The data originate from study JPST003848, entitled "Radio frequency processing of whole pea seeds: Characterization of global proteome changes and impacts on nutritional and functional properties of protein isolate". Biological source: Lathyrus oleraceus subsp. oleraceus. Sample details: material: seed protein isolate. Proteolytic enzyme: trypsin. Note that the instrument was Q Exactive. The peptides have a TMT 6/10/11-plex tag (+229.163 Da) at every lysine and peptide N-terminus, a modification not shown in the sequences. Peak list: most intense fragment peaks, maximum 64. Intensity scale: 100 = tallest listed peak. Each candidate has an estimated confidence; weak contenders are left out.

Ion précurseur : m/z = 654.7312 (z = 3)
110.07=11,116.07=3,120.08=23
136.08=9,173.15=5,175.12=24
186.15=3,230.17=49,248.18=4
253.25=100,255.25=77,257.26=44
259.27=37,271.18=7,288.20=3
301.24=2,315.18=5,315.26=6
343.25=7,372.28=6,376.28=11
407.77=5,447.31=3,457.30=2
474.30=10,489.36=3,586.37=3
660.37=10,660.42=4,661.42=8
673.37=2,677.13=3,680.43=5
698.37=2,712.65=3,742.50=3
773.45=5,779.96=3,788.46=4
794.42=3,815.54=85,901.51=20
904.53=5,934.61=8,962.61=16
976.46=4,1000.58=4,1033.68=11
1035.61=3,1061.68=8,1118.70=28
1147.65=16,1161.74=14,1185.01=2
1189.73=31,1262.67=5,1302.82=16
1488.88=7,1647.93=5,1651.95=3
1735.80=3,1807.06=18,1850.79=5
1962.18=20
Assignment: LKDFVGAIGESVIR (confidence 99%)
Modified residues: only the fixed ones; Intensity explained: 52%; Cleavages seen: 13 of 13; Neutral mass: 1961.172 Da
Marked peaks: {"b3": 815.54, "tag ion": 230.17, "b7": 1189.73, "b6": 1118.70, "y1": 175.12, "imm F": 120.08, "y9": 901.51, "prec": 1962.18, "y11": 1147.65, "b4": 962.61, "b8": 1302.82, "a7": 1161.74, "a5": 1033.68, "y4": 474.30, "y6": 660.37, "b5": 1061.68, "a4": 934.61, "b10": 1488.88, "b1": 343.25, "y2-NH3": 271.18, "a1": 315.26, "y7": 773.45, "y12": 1262.67, "b9++": 680.43, "y10": 1000.58, "b11++": 788.46, "b11-NH3++": 779.96, "y2": 288.20, "b7-H2O++": 586.37}